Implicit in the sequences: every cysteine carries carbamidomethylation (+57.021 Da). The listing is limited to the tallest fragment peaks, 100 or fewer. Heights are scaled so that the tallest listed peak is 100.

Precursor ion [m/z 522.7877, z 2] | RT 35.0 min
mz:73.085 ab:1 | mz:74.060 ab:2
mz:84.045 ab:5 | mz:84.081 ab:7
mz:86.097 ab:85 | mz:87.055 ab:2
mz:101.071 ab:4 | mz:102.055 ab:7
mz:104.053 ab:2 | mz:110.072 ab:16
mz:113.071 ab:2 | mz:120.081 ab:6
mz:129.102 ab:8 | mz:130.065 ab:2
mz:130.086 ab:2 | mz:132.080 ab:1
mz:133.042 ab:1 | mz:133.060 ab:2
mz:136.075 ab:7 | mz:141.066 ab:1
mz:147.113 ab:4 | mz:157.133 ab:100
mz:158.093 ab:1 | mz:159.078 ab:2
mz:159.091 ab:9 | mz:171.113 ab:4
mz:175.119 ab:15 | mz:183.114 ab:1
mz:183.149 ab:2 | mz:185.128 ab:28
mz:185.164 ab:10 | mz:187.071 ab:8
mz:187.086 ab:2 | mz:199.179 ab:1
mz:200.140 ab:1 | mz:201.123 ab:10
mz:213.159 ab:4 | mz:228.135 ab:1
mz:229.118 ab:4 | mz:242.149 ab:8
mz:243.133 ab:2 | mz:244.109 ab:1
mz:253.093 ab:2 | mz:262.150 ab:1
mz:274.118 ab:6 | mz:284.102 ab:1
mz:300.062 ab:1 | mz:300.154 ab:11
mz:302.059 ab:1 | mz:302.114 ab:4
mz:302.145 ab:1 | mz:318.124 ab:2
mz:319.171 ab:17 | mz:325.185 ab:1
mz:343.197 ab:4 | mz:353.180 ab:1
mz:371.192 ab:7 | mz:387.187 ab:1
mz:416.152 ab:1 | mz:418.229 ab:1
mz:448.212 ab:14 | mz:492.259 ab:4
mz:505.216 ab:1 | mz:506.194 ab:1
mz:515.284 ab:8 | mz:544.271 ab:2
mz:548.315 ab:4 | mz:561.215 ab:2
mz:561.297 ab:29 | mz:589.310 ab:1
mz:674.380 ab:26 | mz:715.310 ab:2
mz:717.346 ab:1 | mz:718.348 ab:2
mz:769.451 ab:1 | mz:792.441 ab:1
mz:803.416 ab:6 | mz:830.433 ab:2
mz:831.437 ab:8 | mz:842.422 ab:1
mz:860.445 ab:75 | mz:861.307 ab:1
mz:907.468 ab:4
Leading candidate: AIGEILEGSR, high
Elemental formula: C44H77N13O16 | Calculated mass: 1043.5611 Da | Mass error: -0.3 ppm | Share of listed intensity explained: 71% | Bond coverage: 8 of 9 | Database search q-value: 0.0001 | From protein: Ribosomal protein (TGGT1_215470, A0A125YJN6) | Residues: 12-21 | Measured neutral mass: 1043.561 Da | Order taken from the database: A1-I2
Annotated peaks:
* 84.045 = Imm-E-18
* 86.097 = Imm-L/I
* 102.055 = Imm-E
* 157.133 = a2
* 158.093 = y1-17
* 171.113 = internal IG
* 175.119 = y1
* 185.128 = b2
* 187.071 = internal GE
* 242.149 = b3
* 243.133 = internal EI
* 262.150 = y2
* 300.154 = internal IGE
* 302.145 = y3-17
* 319.171 = y3
* 343.197 = a4
* 353.180 = b4-18
* 371.192 = b4
* 387.187 = internal LEGS
* 448.212 = y4
* 544.271 = y5-17
* 561.297 = y5
* 674.380 = y6
* 803.416 = y7
* 860.445 = y8

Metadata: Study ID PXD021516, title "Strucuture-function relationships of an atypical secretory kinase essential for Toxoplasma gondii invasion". Organism(s): Toxoplasma gondii GT1. RON4 immunoprecipitate run into SDS-PAGE gel, in-gel trypsin digestion, nanoLC (Easy nLC 1000, C18) on Q Exactive Plus Orbitrap. Digest: trypsin. The mass spectrometer used for acquisition was Q Exactive Plus.